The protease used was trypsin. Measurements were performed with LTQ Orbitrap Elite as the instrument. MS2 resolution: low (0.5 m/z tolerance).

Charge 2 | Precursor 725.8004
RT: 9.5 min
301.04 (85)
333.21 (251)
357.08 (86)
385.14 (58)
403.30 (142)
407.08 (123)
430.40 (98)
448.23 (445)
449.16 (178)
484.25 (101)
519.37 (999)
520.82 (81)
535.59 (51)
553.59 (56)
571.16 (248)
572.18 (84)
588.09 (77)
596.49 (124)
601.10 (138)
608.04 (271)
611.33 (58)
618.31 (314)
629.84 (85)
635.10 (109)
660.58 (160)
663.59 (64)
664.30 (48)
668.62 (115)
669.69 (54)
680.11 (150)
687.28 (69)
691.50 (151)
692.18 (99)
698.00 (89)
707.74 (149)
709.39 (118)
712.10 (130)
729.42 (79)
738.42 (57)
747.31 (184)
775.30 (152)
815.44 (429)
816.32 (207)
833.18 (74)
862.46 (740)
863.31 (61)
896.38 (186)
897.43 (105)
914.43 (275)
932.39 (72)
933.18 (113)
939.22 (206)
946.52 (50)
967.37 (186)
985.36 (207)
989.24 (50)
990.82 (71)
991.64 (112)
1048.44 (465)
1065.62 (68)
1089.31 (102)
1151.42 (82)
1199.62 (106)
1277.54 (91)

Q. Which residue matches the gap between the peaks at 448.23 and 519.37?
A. The distance between the peaks is 71.14, which fits the residue mass of alanine (A), 71.04.

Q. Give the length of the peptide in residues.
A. A total of 14 residues.

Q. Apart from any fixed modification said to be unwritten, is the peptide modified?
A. None to report.

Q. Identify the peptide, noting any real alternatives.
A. ESGEGEDEVADSAR
Posterior probability: 99%
Close rivals: n/a

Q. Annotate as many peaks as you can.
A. 333.21 [y3]; 448.23 [y4]; 519.37 [y5]; 618.31 [y6]; 747.31 [y7]; 862.46 [y8]; 1048.44 [y10]; 403.30 [b4]; 833.18 [b8]; 932.39 [b9]; 729.42 [y7-H2O]; 385.14 [b4-H2O]; 571.16 [b6-H2O]; 687.28 [b7-NH3]; 914.43 [b9-H2O]; 985.36 [b10-H2O]; 449.16 [y4 M+1]; 572.18 [b6-H2O M+1]; 863.31 [y8 M+1]

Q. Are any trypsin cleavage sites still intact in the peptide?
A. No, none.

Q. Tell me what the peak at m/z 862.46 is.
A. m/z 862.46: y8, the last 8 residues (DEVADSAR), charge 1+.